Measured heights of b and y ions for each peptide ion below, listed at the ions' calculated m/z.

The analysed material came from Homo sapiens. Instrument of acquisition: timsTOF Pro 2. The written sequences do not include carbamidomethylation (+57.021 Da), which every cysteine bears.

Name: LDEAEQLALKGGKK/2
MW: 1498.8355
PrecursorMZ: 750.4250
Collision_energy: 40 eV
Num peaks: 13
429.198 81 b4
517.346 81 y5
630.430 68 y6
686.299 90 b6
701.467 98 y7
814.551 82 y8
870.420 73 b8
942.609 57 y9
983.504 46 b9
1071.652 55 y10
1142.689 46 y11
1271.732 100 y12
1386.759 54 y13

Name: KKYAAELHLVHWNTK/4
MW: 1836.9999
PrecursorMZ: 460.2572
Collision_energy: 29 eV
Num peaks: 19
362.203 74 y3
420.261 66 b3
471.264 71 b8^2
491.298 64 b4
517.780 47 y8^2
527.806 44 b9^2
548.283 100 y4
562.335 75 b5
574.322 84 y9^2
638.844 64 y10^2
674.362 70 y11^2
685.342 81 y5
709.881 71 y12^2
784.410 74 y6
804.461 75 b7
846.454 68 b14^2
897.494 72 y7
1034.553 38 y8
1153.673 71 b10

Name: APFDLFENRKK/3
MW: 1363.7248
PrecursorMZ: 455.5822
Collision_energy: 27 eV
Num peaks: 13
411.235 53 y6^2
431.309 34 y3
467.777 61 y7^2
525.291 67 y8^2
544.277 42 b5
545.352 63 y4
598.825 100 y9^2
647.351 25 y10^2
674.394 34 y5
821.463 79 y6
934.547 74 y7
1049.574 37 y8
1196.642 13 y9

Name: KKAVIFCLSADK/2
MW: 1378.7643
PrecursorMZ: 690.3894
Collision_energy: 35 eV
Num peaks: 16
333.177 77 y3
420.209 100 y4
427.303 54 b4
540.387 81 b5
687.455 96 b6
693.324 89 y6
840.392 67 y7
847.486 40 b7
953.476 80 y8
960.570 49 b8
1047.602 50 b9
1052.544 68 y9
1118.639 98 b10
1123.582 43 y10
1233.666 37 b11
1251.677 12 y11

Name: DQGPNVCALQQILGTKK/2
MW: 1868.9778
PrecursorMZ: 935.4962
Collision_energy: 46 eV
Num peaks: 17
376.255 40 y3
433.277 56 y4
512.210 60 b5
546.361 100 y5
611.278 68 b6
659.445 53 y6
771.309 66 b7
787.504 50 y7
915.562 49 y8
955.430 36 b9
1028.646 25 y9
1099.683 36 y10
1211.547 29 b11
1259.714 76 y11
1324.631 40 b12
1358.782 37 y12
1437.715 29 b13

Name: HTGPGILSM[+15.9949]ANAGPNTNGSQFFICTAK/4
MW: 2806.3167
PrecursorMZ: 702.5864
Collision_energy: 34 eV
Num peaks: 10
479.228 39 y4
563.294 43 b6
592.312 67 y5
636.806 62 y11^2
676.378 100 b7
739.381 67 y6
886.449 60 y7
1014.508 42 y8
1101.540 47 y9
1158.561 76 y10

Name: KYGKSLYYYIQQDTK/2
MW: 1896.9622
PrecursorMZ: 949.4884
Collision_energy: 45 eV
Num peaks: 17
363.187 65 y3
491.246 51 y4
564.314 18 b5
619.305 73 y5
677.398 100 b6
732.389 52 y6
840.461 48 b7
895.452 45 y7
1003.525 69 b8
1058.515 58 y8
1166.588 34 b9
1221.579 28 y9
1279.672 87 b10
1334.663 39 y10
1421.695 41 y11
1535.789 28 b12
1650.816 35 b13